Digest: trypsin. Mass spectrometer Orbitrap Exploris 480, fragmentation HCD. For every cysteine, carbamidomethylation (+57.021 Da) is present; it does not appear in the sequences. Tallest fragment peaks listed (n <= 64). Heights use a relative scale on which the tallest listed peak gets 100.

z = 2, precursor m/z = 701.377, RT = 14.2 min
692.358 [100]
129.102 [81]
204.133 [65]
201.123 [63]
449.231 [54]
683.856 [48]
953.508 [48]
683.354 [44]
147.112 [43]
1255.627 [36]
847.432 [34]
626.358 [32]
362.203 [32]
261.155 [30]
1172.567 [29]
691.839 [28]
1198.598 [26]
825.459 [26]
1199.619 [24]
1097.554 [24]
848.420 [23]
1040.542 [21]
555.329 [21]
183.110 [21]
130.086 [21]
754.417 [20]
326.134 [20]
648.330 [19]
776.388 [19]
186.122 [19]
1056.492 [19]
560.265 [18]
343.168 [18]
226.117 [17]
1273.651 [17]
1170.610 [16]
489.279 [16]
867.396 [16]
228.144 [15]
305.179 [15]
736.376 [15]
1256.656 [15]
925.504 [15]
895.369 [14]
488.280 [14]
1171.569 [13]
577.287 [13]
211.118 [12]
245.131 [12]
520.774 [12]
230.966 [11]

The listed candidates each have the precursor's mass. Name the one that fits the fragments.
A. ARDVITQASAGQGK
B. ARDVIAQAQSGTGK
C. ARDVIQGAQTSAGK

B (ARDVIAQAQSGTGK). Matching the b and y ions to the spectrum gives 8 for A, 21 for B and 11 for C.

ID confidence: 0.99
Marked peaks:
ion	m/z
parent-H2O^2	692.358
y1-H2O	129.102
y2	204.133
y5	449.231
b9	953.508
y1	147.112
b13	1255.627
y9	847.432
b6	626.358
y4	362.203
b12	1198.598
b8	825.459
b11	1097.554
b10	1040.542
b5	555.329
y1-NH3	130.086
b7	754.417
y7	648.330
y8	776.388
y2-H2O	186.122
y6-NH3	560.265
b3	343.168
a12	1170.610
b2	228.144
y3	305.179
y6	577.287
b2-NH3	211.118
b10^2	520.774